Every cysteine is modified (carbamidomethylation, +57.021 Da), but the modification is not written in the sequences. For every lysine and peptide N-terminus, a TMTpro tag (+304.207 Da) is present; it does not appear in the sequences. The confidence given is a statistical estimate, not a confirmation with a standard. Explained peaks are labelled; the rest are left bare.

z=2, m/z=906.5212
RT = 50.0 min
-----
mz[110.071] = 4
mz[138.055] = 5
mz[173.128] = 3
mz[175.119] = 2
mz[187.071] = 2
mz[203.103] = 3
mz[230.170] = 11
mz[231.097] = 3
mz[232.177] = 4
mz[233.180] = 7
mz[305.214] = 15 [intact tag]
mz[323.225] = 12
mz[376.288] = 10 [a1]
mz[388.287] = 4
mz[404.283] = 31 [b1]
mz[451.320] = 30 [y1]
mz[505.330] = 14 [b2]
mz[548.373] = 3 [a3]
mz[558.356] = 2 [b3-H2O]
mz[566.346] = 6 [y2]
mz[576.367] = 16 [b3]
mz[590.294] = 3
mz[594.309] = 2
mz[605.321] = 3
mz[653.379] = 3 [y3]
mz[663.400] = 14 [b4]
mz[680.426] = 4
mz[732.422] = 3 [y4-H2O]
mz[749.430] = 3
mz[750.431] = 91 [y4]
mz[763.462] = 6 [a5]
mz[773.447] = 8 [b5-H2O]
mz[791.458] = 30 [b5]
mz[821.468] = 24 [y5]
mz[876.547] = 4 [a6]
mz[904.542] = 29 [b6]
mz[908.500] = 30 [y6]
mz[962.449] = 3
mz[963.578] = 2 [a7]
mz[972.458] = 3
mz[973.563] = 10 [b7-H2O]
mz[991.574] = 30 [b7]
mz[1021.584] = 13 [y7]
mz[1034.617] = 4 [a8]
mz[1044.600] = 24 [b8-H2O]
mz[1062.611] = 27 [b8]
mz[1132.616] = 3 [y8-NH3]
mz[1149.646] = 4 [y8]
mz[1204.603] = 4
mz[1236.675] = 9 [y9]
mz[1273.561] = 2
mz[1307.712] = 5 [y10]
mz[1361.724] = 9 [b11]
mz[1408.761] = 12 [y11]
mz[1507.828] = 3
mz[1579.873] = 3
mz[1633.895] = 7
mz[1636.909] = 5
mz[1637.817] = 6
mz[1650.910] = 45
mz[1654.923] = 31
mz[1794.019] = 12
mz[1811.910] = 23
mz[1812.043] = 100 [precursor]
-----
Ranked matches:
1. VTASQLSAPSDK (confidence 99%)
Modified residues: only the fixed ones
Formula: C66[13C]14H136N16[15N]4O26
Monoisotopic mass: 1811.0286 Da
Error: -0.4 ppm
Matched intensity: 74%
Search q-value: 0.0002
Taxon: Rattus norvegicus
Precursor neutral mass: 1811.028 Da
Order taken from the database: none

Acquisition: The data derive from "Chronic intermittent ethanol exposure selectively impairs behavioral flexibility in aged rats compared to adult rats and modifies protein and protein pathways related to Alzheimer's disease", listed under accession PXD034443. The sample was obtained from Rattus norvegicus. Proteins were subjected to digestion with trypsin. The mass spectrometer was Q Exactive HF.